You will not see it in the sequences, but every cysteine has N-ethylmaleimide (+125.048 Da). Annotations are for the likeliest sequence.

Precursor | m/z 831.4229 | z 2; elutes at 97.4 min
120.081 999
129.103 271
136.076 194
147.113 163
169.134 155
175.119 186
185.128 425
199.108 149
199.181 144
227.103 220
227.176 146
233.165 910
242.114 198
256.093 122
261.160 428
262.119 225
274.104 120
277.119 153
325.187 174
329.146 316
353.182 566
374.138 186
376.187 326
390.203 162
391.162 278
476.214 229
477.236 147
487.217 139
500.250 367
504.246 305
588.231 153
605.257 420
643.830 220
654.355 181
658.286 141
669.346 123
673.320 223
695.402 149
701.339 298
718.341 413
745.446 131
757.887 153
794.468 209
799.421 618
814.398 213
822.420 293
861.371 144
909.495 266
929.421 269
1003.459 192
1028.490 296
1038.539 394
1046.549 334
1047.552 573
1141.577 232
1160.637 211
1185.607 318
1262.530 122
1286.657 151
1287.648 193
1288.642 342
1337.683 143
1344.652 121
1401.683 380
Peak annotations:
ion	m/z
y_1	185.128
y_5	695.402
y_6	794.468
y_7	909.495
y_8	1038.539
y_9	1185.607
y_10	1286.657
y_10++	643.830
y_11	1401.683
y_11++	701.339
y_12++	757.887
b_2	261.160
b_3	376.187
b_4	477.236
y_11-CH4SO	1337.683
y_11-CH4SO++	669.346
a_2	233.165
precursor-CH4SO++	799.421
precursor-H2O++	822.420
immonium F	120.081
Top hit: FLDTFEDVM[Oxidation]NLK[Label:13C(6)15N(2)]R[Label:13C(6)15N(4)] (confidence 99%)
Formula: C61[13C]12H114N12[15N]6O23S
Theoretical neutral mass: 1660.8250 Da
Error: +3.8 ppm
Explained intensity: 41%
Bond coverage: 9 of 12
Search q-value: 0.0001
Precursor neutral mass: 1660.831 Da
Order taken from the database: M9-K12

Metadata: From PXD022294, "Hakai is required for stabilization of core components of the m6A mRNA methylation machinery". The sample was taken from Drosophila melanogaster. The digestion used trypsin. Fragmentation was carried out by HCD, with Q Exactive Plus as the instrument.